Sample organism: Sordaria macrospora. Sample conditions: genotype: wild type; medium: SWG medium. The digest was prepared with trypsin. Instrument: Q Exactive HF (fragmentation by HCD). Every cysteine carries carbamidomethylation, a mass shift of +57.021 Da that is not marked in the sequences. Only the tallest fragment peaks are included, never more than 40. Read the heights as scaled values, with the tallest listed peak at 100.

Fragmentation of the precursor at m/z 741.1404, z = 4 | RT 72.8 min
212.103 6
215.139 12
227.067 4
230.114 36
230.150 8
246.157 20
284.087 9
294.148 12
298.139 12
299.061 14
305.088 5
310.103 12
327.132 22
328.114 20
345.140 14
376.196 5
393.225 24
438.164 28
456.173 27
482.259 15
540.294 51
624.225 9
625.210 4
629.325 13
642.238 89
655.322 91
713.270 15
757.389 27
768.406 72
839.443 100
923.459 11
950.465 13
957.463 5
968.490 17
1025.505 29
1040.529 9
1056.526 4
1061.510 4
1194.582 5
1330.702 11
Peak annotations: no ion series assigned
Candidate sequences: unknown
Precursor neutral mass: 2960.532 Da